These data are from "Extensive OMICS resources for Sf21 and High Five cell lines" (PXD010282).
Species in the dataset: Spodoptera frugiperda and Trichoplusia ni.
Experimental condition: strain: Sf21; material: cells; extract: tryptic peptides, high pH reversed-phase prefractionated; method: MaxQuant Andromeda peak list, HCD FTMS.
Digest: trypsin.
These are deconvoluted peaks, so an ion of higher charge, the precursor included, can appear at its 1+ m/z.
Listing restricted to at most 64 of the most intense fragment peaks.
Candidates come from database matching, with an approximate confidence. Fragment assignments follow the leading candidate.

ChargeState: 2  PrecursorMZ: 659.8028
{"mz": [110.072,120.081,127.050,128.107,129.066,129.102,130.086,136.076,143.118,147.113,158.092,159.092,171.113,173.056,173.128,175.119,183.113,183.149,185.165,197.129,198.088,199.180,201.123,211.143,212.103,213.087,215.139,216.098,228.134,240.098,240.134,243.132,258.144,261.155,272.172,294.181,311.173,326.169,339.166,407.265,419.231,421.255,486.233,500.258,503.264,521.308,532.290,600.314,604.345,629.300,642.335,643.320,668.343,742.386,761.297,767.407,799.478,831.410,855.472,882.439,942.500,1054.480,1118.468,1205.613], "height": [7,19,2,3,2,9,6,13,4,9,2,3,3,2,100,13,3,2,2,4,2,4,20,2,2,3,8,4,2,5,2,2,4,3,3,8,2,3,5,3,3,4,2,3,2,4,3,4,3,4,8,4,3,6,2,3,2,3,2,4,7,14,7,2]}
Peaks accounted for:
120.081: immonium F
129.102: y1-H2O
130.086: y1-NH3
136.076: immonium Y
143.118: internal-LG-CO
147.113: y1
171.113: internal-LG
173.056: internal-GD
173.128: a2
183.113: b2-H2O
201.123: b2
228.134: internal-NL
240.134: b3-H2O
258.144: b3
294.181: y2
407.265: y3
521.308: y4
604.345: y5-CH4SO
668.343: y5
767.407: y6-CH4SO
831.410: y6
882.439: y7-CH4SO
1054.480: y9-CH4SO
Candidate: SLGDDYM[Oxidation]NLFK
Chance of being right: 99%
Other contenders: n/a
Elemental formula: C58H87N13O20S
Monoisotopic mass: 1317.5911 Da
Error: -0.0 ppm
Intensity explained: 61%
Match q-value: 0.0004
Neutral mass: 1317.591 Da
Order taken from the database: S1-L2